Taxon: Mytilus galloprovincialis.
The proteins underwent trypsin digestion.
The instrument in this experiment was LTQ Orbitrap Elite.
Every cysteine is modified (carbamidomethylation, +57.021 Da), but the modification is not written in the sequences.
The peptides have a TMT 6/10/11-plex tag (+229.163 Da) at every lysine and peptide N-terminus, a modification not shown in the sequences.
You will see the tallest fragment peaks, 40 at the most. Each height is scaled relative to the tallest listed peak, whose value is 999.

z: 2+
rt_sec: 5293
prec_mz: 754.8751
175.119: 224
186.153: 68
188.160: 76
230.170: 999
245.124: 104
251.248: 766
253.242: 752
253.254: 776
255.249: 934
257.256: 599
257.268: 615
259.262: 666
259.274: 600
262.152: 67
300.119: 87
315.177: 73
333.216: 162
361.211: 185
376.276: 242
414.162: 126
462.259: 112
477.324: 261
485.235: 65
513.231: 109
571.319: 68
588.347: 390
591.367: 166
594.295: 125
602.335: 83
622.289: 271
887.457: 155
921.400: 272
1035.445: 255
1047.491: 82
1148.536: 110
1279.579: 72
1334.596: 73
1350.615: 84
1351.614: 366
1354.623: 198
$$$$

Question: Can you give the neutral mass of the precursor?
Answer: Applying (m/z − 1.00728) × 2 yields 1507.736 Da.

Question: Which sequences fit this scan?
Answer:
1. MTCPSDNVLSR (0.99)

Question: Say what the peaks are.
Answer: 230.17: tag ion, 588.35: y5, 921.40: b6, 622.29: b3, 1035.45: b7, 175.12: y1, 361.21: b1, 333.22: a1, 887.46: y8, 414.16: int PSDN, 594.30: a3, 462.26: b2, 1148.54: y10, 513.23: int PSDNV, 245.12: y2-NH3, 300.12: int PSD, 1047.49: y9, 571.32: y5-NH3, 262.15: y2

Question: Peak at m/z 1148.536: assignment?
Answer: m/z 1148.536 is y10: the last 10 residues (TCPSDNVLSR), charge 1+.

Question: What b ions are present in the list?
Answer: b1, b2, b3, b6 and b7.

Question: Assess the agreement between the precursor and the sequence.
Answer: Against the calculated m/z of 754.8736, the error is +2.0 ppm.